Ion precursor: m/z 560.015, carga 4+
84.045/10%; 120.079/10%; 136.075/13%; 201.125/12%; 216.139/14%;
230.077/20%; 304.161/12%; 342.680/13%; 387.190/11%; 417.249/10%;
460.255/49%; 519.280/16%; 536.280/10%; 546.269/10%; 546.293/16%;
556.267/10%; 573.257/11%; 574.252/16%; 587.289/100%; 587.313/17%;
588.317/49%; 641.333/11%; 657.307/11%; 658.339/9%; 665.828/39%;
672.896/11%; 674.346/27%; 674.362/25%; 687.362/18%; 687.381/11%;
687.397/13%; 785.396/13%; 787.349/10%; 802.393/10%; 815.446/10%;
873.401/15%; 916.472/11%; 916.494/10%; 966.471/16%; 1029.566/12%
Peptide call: RQTSGGPVDASSEYQQELER
Confidence: 0.90
Calculated mass: 2236.0356 Da | Explained intensity: 30% | Cleavages seen: 7 of 19 | Organism: Homo sapiens | Order not shown by the fragments: R1-G6, V8-Y14, E19-R20
Ion assignments:
ion	m/z
b6	587.289
y5	674.346
y4	546.293
immonium Y	136.075
b7^2	342.680
y2	304.161
y6	802.393
immonium E-H2O	84.045
y3	417.249

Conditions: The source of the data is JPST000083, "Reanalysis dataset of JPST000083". Sample: Homo sapiens. Sample conditions: strain: 414C2 induced pluripotent stem cell line; material: cells. Digestion: trypsin. Recorded on TripleTOF 5600.